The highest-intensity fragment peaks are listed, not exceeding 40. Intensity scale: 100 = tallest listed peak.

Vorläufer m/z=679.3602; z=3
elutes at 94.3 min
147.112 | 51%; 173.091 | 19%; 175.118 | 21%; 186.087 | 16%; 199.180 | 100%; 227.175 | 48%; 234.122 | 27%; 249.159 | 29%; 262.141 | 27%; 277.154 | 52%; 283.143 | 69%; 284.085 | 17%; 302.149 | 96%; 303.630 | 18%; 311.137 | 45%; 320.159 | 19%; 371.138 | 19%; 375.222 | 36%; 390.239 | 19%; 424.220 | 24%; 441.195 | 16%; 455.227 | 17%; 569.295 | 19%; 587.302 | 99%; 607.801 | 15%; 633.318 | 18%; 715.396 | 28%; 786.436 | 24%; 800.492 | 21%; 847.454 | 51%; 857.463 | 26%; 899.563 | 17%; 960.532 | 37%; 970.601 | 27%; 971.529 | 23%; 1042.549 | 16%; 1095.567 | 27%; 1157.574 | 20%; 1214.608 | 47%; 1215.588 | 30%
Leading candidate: ATFYLLIGN(+0.98)ANAAKPDLDK - 98%
Mods: deamidation on N9 | Formula: C93H146N22O29 | Error: -1.9 ppm | Explained intensity: 72% | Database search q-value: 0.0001 | Protein match: Mitochondrial import receptor subunit TOM70 (TOMM70, O94826) | Protein positions: 336-354 | Species: Homo sapiens | Precursor neutral mass: 2035.059 Da | Stretches of unproven order: A1-T2, Y4-I7, A10-N11, P15-D16
Peak labels: 147.112 is y1 | 173.091 is b2 | 186.087 is internal AN | 199.180 is internal LL-CO | 227.175 is internal LL | 249.159 is internal YL-CO | 262.141 is y2 | 277.154 is internal YL | 283.143 is internal FY-CO | 302.149 is b3-H2O | 311.137 is internal FY | 320.159 is b3 | 375.222 is y3 | 390.239 is internal YLL | 424.220 is internal FYL | 441.195 is internal PDLD | 569.295 is y5-H2O | 587.302 is y5 | 607.801 is y12++ | 715.396 is y6 | 786.436 is y7 | 857.463 is y8 | 1042.549 is y10 | 1157.574 is y11 | 1214.608 is y12

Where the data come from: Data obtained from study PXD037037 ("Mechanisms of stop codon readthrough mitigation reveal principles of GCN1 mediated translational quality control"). Species listed for the study: Caenorhabditis elegans and Homo sapiens. Enzyme used for proteolysis: trypsin. Instrument: Q Exactive HF (fragmentation by HCD).